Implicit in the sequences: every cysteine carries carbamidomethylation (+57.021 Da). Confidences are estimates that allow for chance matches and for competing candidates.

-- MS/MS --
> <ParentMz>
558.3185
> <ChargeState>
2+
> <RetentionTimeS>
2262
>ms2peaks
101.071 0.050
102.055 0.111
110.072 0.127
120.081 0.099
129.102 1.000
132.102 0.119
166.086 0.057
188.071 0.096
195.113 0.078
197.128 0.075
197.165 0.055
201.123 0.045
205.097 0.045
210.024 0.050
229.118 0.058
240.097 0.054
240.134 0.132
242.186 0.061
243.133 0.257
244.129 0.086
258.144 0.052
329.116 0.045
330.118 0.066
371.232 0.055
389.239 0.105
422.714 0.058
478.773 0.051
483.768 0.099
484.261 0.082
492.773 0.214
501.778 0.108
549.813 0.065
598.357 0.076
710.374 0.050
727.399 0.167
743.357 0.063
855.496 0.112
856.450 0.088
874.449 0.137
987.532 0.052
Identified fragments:
m/z 102.055: E immonium
m/z 132.102: y1
m/z 242.186: b2
m/z 243.133: y2-H2O
m/z 371.232: b3
m/z 389.239: y3
m/z 483.768: b8-H2O(2+)
m/z 484.261: b8-NH3(2+)
m/z 492.773: b8(2+)
m/z 549.813: precursor-NH3(2+)
m/z 710.374: b6-NH3
m/z 727.399: b6
m/z 855.496: b7
m/z 856.450: y7-H2O
m/z 874.449: y7
m/z 987.532: y8
Match: KIENELKEI
Probability: 0.65
Alternative assignments: KLEQVEKEL (0.25)
Observed mass: 1114.622 Da

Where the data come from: The material is from Homo sapiens. Sample conditions: material: prefrontal cortex, sarkosyl-insoluble filament extract; clinical group: FTLD-TDP type C; extract: sarkosyl-insoluble, chymotrypsin digest; fraction: 1. For digestion, chymotrypsin was used. The instrument was Q Exactive Plus, and the fragmentation method was HCD.